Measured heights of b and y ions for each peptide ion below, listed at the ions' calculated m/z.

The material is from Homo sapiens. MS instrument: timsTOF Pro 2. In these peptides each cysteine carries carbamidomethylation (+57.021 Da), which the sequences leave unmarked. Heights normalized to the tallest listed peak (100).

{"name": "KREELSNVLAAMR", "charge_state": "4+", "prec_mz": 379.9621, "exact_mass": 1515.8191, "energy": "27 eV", "msms": [[377.197,33,"y3"],[448.234,75,"y4"],[543.289,40,"b4"],[561.318,43,"y5"],[743.405,19,"b6"],[857.448,100,"b7"]]}

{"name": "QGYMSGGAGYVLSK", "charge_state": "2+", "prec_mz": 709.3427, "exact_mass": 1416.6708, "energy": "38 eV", "msms": [[234.145,27,"y2"],[347.229,33,"y3"],[349.151,42,"b3"],[446.297,33,"y4"],[480.191,36,"b4"],[567.223,28,"b5"],[609.361,51,"y5"],[624.245,34,"b6"],[666.382,66,"y6"],[681.266,24,"b7"],[737.419,33,"y7"],[752.303,23,"b8"],[794.441,36,"y8"],[851.462,71,"y9"],[938.494,100,"y10"],[972.388,10,"b10"],[1069.535,95,"y11"],[1071.456,42,"b11"],[1232.598,14,"y12"],[1289.620,28,"y13"]]}

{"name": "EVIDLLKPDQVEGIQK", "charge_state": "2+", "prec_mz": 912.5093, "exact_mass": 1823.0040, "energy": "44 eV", "msms": [[457.229,87,"b4"],[570.313,75,"b5"],[683.397,94,"b6"],[801.446,37,"y7"],[811.492,61,"b7"],[1013.526,76,"y9"],[1141.621,97,"y10"],[1151.631,56,"b10"],[1254.705,63,"y11"],[1379.742,100,"b12"]]}

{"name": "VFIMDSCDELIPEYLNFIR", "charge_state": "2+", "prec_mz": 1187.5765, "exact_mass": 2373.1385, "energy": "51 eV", "msms": [[247.144,43,"b2"],[360.228,52,"b3"],[491.269,34,"b4"],[549.314,39,"y4"],[662.398,41,"y5"],[693.328,35,"b6"],[825.462,64,"y6"],[853.358,12,"b7"],[954.504,38,"y7"],[968.385,41,"b8"],[1051.557,100,"y8"],[1097.428,44,"b9"],[1164.641,49,"y9"],[1210.512,49,"b10"],[1277.725,18,"y10"],[1323.596,52,"b11"]]}

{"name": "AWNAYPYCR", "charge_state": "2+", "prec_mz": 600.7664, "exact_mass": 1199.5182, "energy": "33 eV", "msms": [[258.124,52,"b2"],[335.150,16,"y2"],[372.167,69,"b3"],[443.204,39,"b4"],[498.213,31,"y3"],[595.266,100,"y4"],[606.267,40,"b5"],[758.329,63,"y5"],[829.366,72,"y6"],[866.383,31,"b7"],[943.409,48,"y7"],[1129.488,13,"y8"]]}

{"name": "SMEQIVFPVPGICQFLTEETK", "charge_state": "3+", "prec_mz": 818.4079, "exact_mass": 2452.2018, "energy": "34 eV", "msms": [[348.122,35,"b3"],[476.181,37,"b4"],[578.271,32,"y9^2"],[589.265,34,"b5"],[607.293,34,"y5"],[688.333,49,"b6"],[711.850,100,"y12^2"],[720.377,19,"y6"],[809.911,50,"y14^2"],[835.402,75,"b7"],[867.446,11,"y7"],[883.445,37,"y15^2"],[932.455,24,"b8"],[932.979,44,"y16^2"],[995.504,22,"y8"],[1031.523,24,"b9"],[1053.551,18,"y18^2"],[1118.072,16,"y19^2"],[1155.535,32,"y9"],[1185.597,23,"b11"],[1298.681,16,"b12"],[1325.641,20,"y11"],[1422.693,19,"y12"],[1521.762,7,"y13"],[1586.771,6,"b14"]]}

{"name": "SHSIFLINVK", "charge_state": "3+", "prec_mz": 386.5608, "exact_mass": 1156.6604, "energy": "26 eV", "msms": [[225.098,100,"b2"],[312.130,53,"b3"],[425.214,98,"b4"],[473.308,79,"y4"],[586.392,58,"y5"],[685.367,61,"b6"],[733.461,56,"y6"],[1070.636,8,"y9"]]}